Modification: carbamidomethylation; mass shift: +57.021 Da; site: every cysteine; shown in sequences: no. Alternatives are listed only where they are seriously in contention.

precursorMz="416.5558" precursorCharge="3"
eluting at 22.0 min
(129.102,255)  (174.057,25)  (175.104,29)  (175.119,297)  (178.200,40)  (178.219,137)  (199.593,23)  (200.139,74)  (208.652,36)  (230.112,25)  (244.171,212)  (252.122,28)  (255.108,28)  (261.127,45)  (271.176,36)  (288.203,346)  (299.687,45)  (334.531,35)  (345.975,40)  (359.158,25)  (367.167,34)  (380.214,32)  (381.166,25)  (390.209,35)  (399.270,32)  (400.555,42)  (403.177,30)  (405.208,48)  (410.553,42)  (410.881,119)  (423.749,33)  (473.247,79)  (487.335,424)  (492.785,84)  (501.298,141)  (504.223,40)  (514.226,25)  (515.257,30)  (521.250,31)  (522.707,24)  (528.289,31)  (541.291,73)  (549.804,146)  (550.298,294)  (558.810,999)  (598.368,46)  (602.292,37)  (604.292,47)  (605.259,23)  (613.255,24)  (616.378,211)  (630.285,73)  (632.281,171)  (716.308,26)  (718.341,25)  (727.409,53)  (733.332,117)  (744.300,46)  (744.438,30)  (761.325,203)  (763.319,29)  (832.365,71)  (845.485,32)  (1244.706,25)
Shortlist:
#1 MDRTQEAKIR, confident, 99%
Molecular formula: C50H90N18O17S
Monoisotopic mass: 1246.6452 Da
Matched intensity: 76%
Bonds covered: 9 of 9
Peak identities: [(175.119, "y1"), (200.139, "y3-NH3²⁺"), (208.652, "y3²⁺"), (230.112, "int. TQ"), (244.171, "y4²⁺"), (271.176, "y2-NH3"), (288.203, "y2"), (299.687, "y5-H2O²⁺"), (334.531, "y8³⁺"), (359.158, "int. TQE"), (381.166, "b6²⁺"), (399.270, "y3-NH3"), (403.177, "b3"), (410.553, "prec-H2O³⁺"), (410.881, "prec-NH3³⁺"), (487.335, "y4"), (492.785, "y8-NH3²⁺"), (501.298, "y8²⁺"), (504.223, "b4"), (515.257, "int. RTQE"), (549.804, "y9-H2O²⁺"), (550.298, "y9-NH3²⁺"), (558.810, "y9²⁺"), (598.368, "y5-H2O"), (616.378, "y5"), (632.281, "b5"), (727.409, "y6-NH3"), (733.332, "a6"), (744.300, "b6-NH3"), (744.438, "y6"), (761.325, "b6"), (832.365, "b7"), (845.485, "y7")]

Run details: The sample originates from Macaca mulatta. Conditions of this sample: material: depleted plasma; health: cortical injury of primary motor cortex; time: 14 days after injury (before second infusion). The peptides result from digestion with trypsin. Instrument used: Orbitrap Fusion Lumos. Fragmentation used: HCD.